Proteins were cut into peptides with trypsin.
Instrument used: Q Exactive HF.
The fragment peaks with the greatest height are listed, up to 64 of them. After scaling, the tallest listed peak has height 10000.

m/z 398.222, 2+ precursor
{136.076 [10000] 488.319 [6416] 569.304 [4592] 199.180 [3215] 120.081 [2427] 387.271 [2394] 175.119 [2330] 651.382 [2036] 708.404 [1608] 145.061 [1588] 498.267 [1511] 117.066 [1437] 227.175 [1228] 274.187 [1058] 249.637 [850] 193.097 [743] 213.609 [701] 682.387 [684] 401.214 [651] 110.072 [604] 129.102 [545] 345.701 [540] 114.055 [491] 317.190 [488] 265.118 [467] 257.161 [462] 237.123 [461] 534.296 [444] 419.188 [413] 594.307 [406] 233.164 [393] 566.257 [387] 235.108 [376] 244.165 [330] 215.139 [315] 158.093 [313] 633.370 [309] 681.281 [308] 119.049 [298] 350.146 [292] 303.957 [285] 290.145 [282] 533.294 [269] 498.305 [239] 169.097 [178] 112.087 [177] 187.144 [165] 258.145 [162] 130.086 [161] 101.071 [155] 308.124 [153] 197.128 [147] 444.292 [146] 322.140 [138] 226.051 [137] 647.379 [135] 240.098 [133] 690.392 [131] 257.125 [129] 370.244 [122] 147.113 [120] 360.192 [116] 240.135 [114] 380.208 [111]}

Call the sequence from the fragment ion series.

For the precursor at m/z 398.222 in charge state 2+, the neutral mass is 794.429 Da.

y ladder, starting at 19.018 for water plus a proton, read from the C-terminus:
y1 175.119: +156.101 = R
y2 274.187: +99.068 = V
y3 387.271: +113.084 = L/I
y4 488.319: +101.048 = T
y5 651.382: +163.063 = Y
y6 708.404: +57.022 = G
Taking the last y ion from MH+ leaves 87.03 = S

We read the b series from the N-terminus, starting from a proton (1.007):
b2 145.061: +144.054 = a gap that may be G + S (this step gives no order)
b3 308.124: +163.063 = Y

The peptide assignment is SGYTLVR, for which the calculated mass is 794.429 Da. The ladders do not distinguish L from I.

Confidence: very high, 99%
Annotated peaks: 136.076 [immonium Y], 488.319 [y4], 387.271 [y3], 175.119 [y1], 651.382 [y5], 708.404 [y6], 145.061 [b2], 117.066 [a2], 274.187 [y2], 345.701 [y6-H2O++], 317.190 [y5-H2O++], 265.118 [internal YT], 257.161 [y2-NH3], 237.123 [internal YT-CO], 215.139 [internal TL], 158.093 [y1-NH3], 633.370 [y5-H2O], 112.087 [immonium R-NH3], 187.144 [internal TL-CO], 308.124 [b3], 197.128 [internal TL-H2O], 322.140 [internal GYT], 690.392 [y6-H2O], 370.244 [y3-NH3]
Probably mixed in: IIAPPER (2+), giving 227.175 [b2], 401.214 [y3], 498.267 [y4], 569.304 [y5], 682.387 [y6]